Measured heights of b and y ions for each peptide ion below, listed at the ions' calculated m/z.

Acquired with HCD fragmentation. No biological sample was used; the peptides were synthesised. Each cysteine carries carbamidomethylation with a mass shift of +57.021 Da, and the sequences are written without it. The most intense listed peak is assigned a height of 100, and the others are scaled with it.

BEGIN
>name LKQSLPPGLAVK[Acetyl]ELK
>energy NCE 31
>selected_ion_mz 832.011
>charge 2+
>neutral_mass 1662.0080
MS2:
147.113[1] (y1+)
242.186[6] (b2+)
370.245[6] (b3+)
457.277[8] (b4+)
547.334[8] (y10++)
559.345[4] (y4+)
570.361[15] (b5+)
658.413[2] (y5+)
729.451[3] (y6+)
775.469[3] (y14++)
899.556[6] (y8+)
996.609[10] (y9+)
1093.662[100] (y10+)
1206.746[2] (y11+)
1293.778[6] (y12+)
1421.836[2] (y13+)
END

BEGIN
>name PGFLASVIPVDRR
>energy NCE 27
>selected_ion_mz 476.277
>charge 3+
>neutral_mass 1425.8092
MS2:
155.081[17] (b2+)
166.114[12] (y2++)
175.119[4] (y1+)
302.150[16] (b3+)
321.688[11] (y5++)
331.220[11] (y2+)
378.230[3] (y6++)
415.234[4] (b4+)
427.764[2] (y7++)
471.280[18] (y8++)
486.271[5] (b5+)
506.799[45] (y9++)
563.341[35] (y10++)
573.303[3] (b6+)
636.875[41] (y11++)
642.368[12] (y5+)
665.385[100] (y12++)
672.372[3] (b7+)
755.452[1] (y6+)
785.456[2] (b8+)
1096.604[1] (b11+)
END

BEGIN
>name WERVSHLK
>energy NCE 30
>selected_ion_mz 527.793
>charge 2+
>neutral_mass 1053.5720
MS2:
147.113[54] (y1+)
260.197[38] (y2+)
370.232[8] (y6++)
397.256[4] (y3+)
398.198[84] (b6++)
434.754[2] (y7++)
454.741[40] (b7++)
472.230[6] (b3+)
484.288[4] (y4+)
571.299[2] (b4+)
583.356[1] (y5+)
658.331[15] (b5+)
739.457[4] (y6+)
795.390[100] (b6+)
868.500[4] (y7+)
908.474[53] (b7+)
END

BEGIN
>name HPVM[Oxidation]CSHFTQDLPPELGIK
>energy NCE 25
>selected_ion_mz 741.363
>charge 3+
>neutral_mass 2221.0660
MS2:
235.119[22] (b2+)
433.176[11] (b7++)
506.710[22] (b8++)
557.234[22] (b9++)
678.777[67] (b11++)
753.451[100] (y7+)
866.535[22] (y8+)
896.893[11] (b15++)
981.562[22] (y9+)
994.484[33] (y17++)
1043.011[33] (y18++)
1109.620[11] (y10+)
1210.668[22] (y11+)
END

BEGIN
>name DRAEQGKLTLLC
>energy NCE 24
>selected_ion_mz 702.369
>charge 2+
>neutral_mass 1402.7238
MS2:
179.048[27] (y1+)
272.135[4] (b2+)
292.133[32] (y2+)
343.172[2] (b3+)
393.199[1] (b7++)
405.217[6] (y3+)
449.741[7] (b8++)
472.215[12] (b4+)
500.265[8] (b9++)
556.807[36] (b10++)
600.274[14] (b5+)
613.349[100] (b11++)
619.348[4] (y5+)
644.856[31] (y11++)
657.295[5] (b6+)
785.390[12] (b7+)
804.465[1] (y7+)
898.474[12] (b8+)
932.523[2] (y8+)
999.522[6] (b9+)
1112.606[11] (b10+)
1132.603[1] (y10+)
1225.690[5] (b11+)
END

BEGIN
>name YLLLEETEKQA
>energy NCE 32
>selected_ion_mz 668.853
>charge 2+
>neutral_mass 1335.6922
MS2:
218.114[9] (y2+)
277.155[100] (b2+)
346.208[22] (y3+)
390.239[29] (b3+)
475.251[7] (y4+)
503.323[3] (b4+)
576.299[10] (y5+)
587.322[1] (y10++)
632.365[2] (b5+)
705.341[12] (y6+)
834.384[26] (y7+)
947.468[28] (y8+)
991.498[2] (b8+)
1060.552[24] (y9+)
1173.636[3] (y10+)
END

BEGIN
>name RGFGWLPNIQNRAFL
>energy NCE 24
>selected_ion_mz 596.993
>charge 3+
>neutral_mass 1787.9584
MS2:
132.102[16] (y1+)
279.170[11] (y2+)
302.653[10] (b5++)
359.195[6] (b6++)
374.709[3] (y6++)
407.722[3] (b7++)
418.220[3] (b4+)
431.251[5] (y7++)
464.743[4] (b8++)
506.309[3] (y4+)
521.285[9] (b9++)
536.799[100] (y9++)
585.314[1] (b10++)
593.341[5] (y10++)
604.299[43] (b5+)
620.352[18] (y5+)
714.891[1] (y12++)
717.383[99] (b6+)
720.386[4] (b12++)
748.410[35] (y6+)
755.905[26] (b13++)
829.439[31] (b14++)
861.494[11] (y7+)
928.479[22] (b8+)
975.537[9] (y8+)
1041.563[3] (b9+)
1072.590[25] (y9+)
END

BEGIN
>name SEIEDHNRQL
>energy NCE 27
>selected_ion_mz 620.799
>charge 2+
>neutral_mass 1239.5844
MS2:
217.082[74] (b2+)
260.160[6] (y2+)
330.166[21] (b3+)
334.185[8] (y5++)
391.699[12] (y6++)
416.262[10] (y3+)
456.220[29] (y7++)
459.209[8] (b4+)
491.223[19] (b8++)
512.762[100] (y8++)
530.305[35] (y4+)
555.252[46] (b9++)
574.235[7] (b5+)
577.283[14] (y9++)
667.363[54] (y5+)
711.294[15] (b6+)
782.390[48] (y6+)
825.337[6] (b7+)
911.433[82] (y7+)
981.438[14] (b8+)
1024.517[38] (y8+)
1109.497[4] (b9+)
END

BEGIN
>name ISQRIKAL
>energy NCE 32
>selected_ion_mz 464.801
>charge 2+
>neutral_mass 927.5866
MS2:
132.102[17] (y1+)
201.123[9] (b2+)
203.139[23] (y2+)
331.234[7] (y3+)
363.735[5] (b6++)
364.742[2] (y6++)
399.253[51] (b7++)
408.259[28] (y7++)
485.283[15] (b4+)
598.367[11] (b5+)
600.419[5] (y5+)
726.462[35] (b6+)
728.478[23] (y6+)
797.499[14] (b7+)
815.510[100] (y7+)
END

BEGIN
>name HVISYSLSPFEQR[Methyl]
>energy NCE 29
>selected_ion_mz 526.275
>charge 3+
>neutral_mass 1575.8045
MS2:
189.135[7] (y1+)
237.135[11] (b2+)
297.156[4] (y4++)
317.193[12] (y2+)
344.177[2] (b6++)
345.682[56] (y5++)
350.219[8] (b3+)
389.198[12] (y6++)
437.251[5] (b4+)
444.235[7] (b8++)
446.236[13] (y3+)
593.304[37] (y4+)
600.314[9] (b5+)
687.346[35] (b6+)
690.357[100] (y5+)
777.389[27] (y6+)
800.430[13] (b7+)
887.462[6] (b8+)
890.473[3] (y7+)
END

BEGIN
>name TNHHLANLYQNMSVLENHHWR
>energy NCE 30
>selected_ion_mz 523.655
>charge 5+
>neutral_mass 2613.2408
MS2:
175.119[19] (y1+)
216.098[2] (b2+)
318.162[3] (y4++)
337.672[4] (b6++)
353.157[2] (b3+)
361.198[20] (y2+)
375.183[10] (y5++)
394.694[37] (b7++)
439.704[12] (y6++)
451.236[72] (b8++)
490.216[9] (b4+)
496.246[62] (y7++)
498.257[27] (y3+)
532.767[33] (b9++)
545.781[48] (y8++)
589.297[100] (y9++)
596.797[41] (b10++)
603.300[8] (b5+)
635.316[15] (y4+)
653.818[31] (b11++)
654.817[23] (y10++)
674.337[8] (b6+)
711.838[13] (y11++)
749.359[19] (y5+)
788.380[20] (b7+)
812.388[9] (b14++)
878.402[27] (y6+)
901.464[30] (b8+)
991.486[16] (y7+)
1064.527[14] (b9+)
END

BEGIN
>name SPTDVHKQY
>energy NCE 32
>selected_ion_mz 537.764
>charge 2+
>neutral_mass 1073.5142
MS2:
182.081[12] (y1+)
185.092[45] (b2+)
286.140[11] (b3+)
310.140[20] (y2+)
401.167[20] (b4+)
438.235[58] (y3+)
445.722[16] (y7++)
447.227[20] (b8++)
494.248[100] (y8++)
575.294[38] (y4+)
637.294[19] (b6+)
674.362[13] (y5+)
765.389[22] (b7+)
789.389[28] (y6+)
890.437[52] (y7+)
END

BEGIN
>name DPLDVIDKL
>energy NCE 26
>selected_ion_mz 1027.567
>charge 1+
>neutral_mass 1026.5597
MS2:
260.197[7] (y2+)
326.171[10] (b3+)
441.198[33] (b4+)
488.308[22] (y4+)
540.266[89] (b5+)
587.376[20] (y5+)
653.350[56] (b6+)
702.403[11] (y6+)
768.377[38] (b7+)
896.472[26] (b8+)
912.540[100] (y8+)
END